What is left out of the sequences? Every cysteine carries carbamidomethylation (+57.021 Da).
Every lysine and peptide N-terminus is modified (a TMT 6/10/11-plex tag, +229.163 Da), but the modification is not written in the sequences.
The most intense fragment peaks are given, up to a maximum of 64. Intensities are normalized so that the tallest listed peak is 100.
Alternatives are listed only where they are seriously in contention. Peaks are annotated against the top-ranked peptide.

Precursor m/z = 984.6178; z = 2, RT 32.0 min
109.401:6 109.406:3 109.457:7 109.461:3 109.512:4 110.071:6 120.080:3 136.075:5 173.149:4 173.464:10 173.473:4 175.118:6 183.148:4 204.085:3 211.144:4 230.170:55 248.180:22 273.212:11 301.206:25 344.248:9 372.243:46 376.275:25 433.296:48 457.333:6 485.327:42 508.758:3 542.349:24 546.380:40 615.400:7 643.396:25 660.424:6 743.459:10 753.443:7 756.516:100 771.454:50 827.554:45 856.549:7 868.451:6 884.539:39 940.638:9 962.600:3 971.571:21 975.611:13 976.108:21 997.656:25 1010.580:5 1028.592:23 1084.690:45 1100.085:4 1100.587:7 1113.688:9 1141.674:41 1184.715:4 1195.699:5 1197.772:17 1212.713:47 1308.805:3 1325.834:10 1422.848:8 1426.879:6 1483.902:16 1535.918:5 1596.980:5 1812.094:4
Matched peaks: internal PI-CO at 183.15, internal PI at 211.14, intact tag at 230.17, a1+ at 273.21, b1+ at 301.21, a2+ at 344.25, b2+ at 372.24, y1+ at 376.28, y2+ at 433.30, a3+ at 457.33, b3+ at 485.33, b4+ at 542.35, y3+ at 546.38, a5+ at 615.40, b5+ at 643.40, a6+ at 743.46, b6-H2O+ at 753.44, y5+ at 756.52, b6+ at 771.45, y6+ at 827.55, a7+ at 856.55, b7+ at 884.54, y7+ at 940.64, b8+ at 971.57, parent-H2O++ at 975.61, parent-NH3++ at 976.11, y8+ at 997.66, b9-H2O+ at 1010.58, b9+ at 1028.59, y9+ at 1084.69, b10+ at 1141.67, a11+ at 1184.72, y10+ at 1197.77, b11+ at 1212.71, y11-NH3+ at 1308.81, y11+ at 1325.83, b13+ at 1422.85, y12+ at 1426.88, y13+ at 1483.90, b14+ at 1535.92, y14+ at 1596.98
Ranked matches:
1. AALGTQISGLAPILGK (firm, 99%)
Molecular formula: C84[13C]8H160N20[15N]2O24; Calculated monoisotopic mass: 1967.2185 Da; Precursor mass error: +1.3 ppm; Bond coverage: 14 of 15; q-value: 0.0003; Order not shown by the fragments: P12-I13

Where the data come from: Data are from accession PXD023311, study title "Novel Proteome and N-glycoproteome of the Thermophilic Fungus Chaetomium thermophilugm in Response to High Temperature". The sample was obtained from Thermochaetoides thermophila. Sample details: strain: CGMCC 3.17990; material: mycelium; medium: CCM medium; time: 3 days growth; temperature: 30, 50 and 55 °C mixed in one TMT set; fraction: 17. The protein sample was treated with trypsin for digestion. These are HCD spectra acquired on Q Exactive Plus.